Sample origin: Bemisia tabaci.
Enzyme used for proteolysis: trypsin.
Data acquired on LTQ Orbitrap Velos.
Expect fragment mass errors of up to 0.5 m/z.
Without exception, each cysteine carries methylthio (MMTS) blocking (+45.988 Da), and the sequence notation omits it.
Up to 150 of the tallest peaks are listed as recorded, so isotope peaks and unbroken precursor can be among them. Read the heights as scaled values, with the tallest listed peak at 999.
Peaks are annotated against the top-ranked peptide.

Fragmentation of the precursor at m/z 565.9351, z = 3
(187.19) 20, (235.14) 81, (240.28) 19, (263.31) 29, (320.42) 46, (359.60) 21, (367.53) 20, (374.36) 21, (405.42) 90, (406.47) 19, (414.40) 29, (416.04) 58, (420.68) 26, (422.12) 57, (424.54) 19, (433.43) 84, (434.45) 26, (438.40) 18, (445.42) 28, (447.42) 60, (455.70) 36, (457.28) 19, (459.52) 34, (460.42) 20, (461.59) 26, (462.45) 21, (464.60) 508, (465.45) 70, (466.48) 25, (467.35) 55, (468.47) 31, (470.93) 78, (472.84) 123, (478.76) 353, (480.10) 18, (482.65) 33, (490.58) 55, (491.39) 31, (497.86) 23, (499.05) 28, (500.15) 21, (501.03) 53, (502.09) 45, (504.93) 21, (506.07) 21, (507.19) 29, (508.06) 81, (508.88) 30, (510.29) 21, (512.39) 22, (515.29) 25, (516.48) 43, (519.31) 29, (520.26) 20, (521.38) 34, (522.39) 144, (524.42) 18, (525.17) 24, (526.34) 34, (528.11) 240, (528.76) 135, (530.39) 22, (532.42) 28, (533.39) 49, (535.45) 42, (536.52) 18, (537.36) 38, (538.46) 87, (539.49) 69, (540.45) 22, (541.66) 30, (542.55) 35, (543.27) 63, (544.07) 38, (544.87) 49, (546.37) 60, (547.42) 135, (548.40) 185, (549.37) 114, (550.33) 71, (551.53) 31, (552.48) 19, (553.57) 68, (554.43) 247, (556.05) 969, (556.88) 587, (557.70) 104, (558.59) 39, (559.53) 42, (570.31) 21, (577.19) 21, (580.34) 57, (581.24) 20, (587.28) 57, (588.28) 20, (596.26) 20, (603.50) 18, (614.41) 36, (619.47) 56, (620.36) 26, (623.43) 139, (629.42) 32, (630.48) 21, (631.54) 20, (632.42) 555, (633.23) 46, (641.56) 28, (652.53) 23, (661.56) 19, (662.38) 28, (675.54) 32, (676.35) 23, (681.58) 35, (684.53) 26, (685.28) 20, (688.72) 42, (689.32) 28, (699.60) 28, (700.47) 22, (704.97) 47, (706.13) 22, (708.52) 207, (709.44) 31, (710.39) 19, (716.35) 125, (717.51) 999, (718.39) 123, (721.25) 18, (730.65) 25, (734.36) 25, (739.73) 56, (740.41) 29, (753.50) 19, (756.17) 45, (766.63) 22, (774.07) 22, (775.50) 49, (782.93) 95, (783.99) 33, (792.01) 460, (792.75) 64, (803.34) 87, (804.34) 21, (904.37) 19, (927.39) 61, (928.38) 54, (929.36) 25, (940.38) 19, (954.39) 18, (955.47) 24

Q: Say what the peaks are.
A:
235.14  a2
478.76  y13(3+)
587.28  y5
588.28  y5 M+1
623.43  y11-18(2+) or b6-18
632.42  y11(2+)
708.52  y13-18(2+)
716.35  y6
717.51  y13(2+)
782.93  y14-18(2+)
792.01  y14(2+)
803.34  y7
804.34  y7 M+1

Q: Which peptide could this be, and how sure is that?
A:
1. LCGIHADHSEQIQAK - 0.99

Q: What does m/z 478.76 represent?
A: At m/z 478.76: y13(3+), corresponding to the last 13 residues (GIHADHSEQIQAK), charge 3+.

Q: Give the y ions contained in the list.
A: y5, y6, y7, y11, y13 and y14.